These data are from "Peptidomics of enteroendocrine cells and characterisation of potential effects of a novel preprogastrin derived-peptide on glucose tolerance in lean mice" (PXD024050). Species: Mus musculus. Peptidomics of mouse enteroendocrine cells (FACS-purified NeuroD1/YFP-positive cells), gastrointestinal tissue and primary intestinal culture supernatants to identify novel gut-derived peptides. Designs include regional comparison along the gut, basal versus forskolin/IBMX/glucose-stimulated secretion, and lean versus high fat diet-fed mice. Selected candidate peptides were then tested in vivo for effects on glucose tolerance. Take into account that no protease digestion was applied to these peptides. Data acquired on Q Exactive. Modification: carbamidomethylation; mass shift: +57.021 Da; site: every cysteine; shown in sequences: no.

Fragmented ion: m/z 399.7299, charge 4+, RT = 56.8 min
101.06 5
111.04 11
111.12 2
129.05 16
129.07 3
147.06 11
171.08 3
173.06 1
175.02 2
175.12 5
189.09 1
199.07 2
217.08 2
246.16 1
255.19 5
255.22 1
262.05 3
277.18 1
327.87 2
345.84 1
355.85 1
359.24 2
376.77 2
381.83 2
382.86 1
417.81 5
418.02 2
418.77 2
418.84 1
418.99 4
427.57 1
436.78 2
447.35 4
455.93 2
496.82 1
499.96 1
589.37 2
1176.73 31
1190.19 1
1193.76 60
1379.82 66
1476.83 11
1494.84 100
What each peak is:
- y1, 175.12
- y2, 246.16
- y3, 359.24
- y11, 1193.76
- y13, 1379.82
- y14, 1494.84
- b2, 217.08
- y11-17, 1176.73
- y14-18, 1476.83
- b2-18, 199.07
- a2, 189.09
- internal-GA, 129.07
- internal-DG, 173.06
Peptide: TDGEPRARLGALLAR
P(correct): 90%
Modifications: none | Formula: C67H118N24O21 | Bond coverage: 6 of 14 | From protein: Cholecystokinin (Cck, P09240) | Location: 50-64 | Species: Mus musculus | Neutral mass: 1594.890 Da | Order not shown by the fragments: G3-E4, P5-L12